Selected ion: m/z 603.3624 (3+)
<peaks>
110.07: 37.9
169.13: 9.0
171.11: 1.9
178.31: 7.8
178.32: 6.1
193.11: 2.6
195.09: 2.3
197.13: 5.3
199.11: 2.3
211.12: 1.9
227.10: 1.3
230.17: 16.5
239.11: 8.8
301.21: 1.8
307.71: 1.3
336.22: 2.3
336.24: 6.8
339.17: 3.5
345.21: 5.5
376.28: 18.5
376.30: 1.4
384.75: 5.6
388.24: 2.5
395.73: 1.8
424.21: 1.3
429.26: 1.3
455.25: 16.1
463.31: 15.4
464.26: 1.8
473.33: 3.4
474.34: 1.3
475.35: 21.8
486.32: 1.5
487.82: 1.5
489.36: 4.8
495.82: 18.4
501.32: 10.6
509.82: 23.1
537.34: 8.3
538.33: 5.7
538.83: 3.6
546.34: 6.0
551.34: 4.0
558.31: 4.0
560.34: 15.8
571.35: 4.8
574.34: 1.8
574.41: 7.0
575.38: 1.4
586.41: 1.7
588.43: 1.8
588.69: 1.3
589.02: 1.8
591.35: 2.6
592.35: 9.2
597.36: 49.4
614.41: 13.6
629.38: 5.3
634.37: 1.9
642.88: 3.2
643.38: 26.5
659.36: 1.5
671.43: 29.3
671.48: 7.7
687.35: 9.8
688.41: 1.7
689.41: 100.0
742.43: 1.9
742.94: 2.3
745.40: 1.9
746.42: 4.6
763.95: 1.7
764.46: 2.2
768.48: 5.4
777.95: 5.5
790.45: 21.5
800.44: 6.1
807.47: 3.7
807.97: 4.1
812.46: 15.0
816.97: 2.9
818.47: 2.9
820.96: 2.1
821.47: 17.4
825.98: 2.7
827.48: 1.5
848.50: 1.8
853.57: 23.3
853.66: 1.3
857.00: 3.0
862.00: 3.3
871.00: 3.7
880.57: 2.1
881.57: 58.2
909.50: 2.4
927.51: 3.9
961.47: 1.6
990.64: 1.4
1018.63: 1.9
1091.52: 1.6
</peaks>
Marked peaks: 110.07 [H immonium] | 171.11 [internal LG] | 199.11 [internal TP] | 211.12 [internal HT-28] | 227.10 [internal PE] | 230.17 [cleaved tag] | 239.11 [internal HT] | 345.21 [y4^2] | 376.28 [y1] | 388.24 [b2] | 395.73 [y5^2] | 455.25 [y6-18^2] | 463.31 [y2] | 464.26 [y6^2] | 473.33 [a3] | 501.32 [b3] | 509.82 [b8^2] | 551.34 [b9-18^2] | 560.34 [b9^2] | 574.34 [y3-18] | 586.41 [a4] | 592.35 [y3] | 597.36 [precursor-18^3] | 614.41 [b4] | 671.43 [b5] | 689.41 [y4] | 768.48 [b6] | 790.45 [y5] | 853.57 [a7] | 881.57 [b7] | 909.50 [y6-18] | 927.51 [y6] | 990.64 [a8] | 1018.63 [b8]
Potential peptides:
1. [+229.1629]-GTLLGPLHTPESK[+229.1629] - secure
Chemical formula: C76[13C]8H140N18[15N]2O23
Calculated mass: 1807.0609 Da
Explained intensity: 62%
Protein: Aldehyde dehydrogenase family 7 member B4 (ALDH7B4, Q9SYG7)
Protein positions: 336-348
Protein's organism: Arabidopsis thaliana
Probably mixed in: [+229.1629]-AQEEIQK[+229.1629]PTASVPVVK[+229.1629], 4+, precursor 603.62. Ions: 475.35 [y2] | 558.31 [b3] | 574.41 [y3] | 687.35 [b4] | 800.44 [b5]

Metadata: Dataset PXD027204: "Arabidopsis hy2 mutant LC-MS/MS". The analysed material came from Arabidopsis thaliana. Recorded for this sample: strain: Col-4; material: seedlings; genotype: wild type; medium: half-strength Murashige and Skoog, 1% sucrose, agar; fraction: 5. Proteins were proteolysed with trypsin. Fragment spectra were generated by HCD and measured on Orbitrap Fusion Lumos.